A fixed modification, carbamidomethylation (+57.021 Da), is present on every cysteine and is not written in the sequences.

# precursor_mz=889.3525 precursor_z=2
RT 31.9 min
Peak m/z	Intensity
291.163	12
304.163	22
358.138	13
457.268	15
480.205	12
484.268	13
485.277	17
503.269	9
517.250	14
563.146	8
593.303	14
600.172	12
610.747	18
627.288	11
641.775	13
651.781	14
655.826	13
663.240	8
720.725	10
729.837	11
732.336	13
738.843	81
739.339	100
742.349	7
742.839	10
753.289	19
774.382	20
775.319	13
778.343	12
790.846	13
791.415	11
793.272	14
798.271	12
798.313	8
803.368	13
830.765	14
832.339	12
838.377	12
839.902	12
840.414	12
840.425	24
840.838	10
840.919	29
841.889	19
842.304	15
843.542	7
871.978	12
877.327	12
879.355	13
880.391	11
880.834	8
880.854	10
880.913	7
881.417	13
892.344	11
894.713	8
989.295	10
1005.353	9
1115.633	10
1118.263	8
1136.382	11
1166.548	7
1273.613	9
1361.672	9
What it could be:
1) LEQLCEEFS(ph)EEER (90%)
Modified residues: phosphorylation on S9 | Monoisotopic mass: 1776.6914 Da | Mass error: -0.5 ppm | Intensity explained: 8% | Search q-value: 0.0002 | Protein match: Gametogenetin-binding protein 2 (GGNBP2, Q9H3C7) | Location: 352-364 | Order not fixed by the main ion series: L1-L4, C5-E6, E7-E11, E12-R13
Assigned peaks: [(304.163, "y2+"), (1005.353, "y7+"), (484.268, "b4+"), (778.343, "y6-H3PO4+"), (627.288, "b5-NH3+"), (880.834, "parent-NH3++")]

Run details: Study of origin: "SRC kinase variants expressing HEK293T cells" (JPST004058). Taxon: Homo sapiens. Conditions of this sample: strain: HEK293T; material: cell lysate; extract: TiO2 phosphopeptide enrichment. enzyme=trypsin.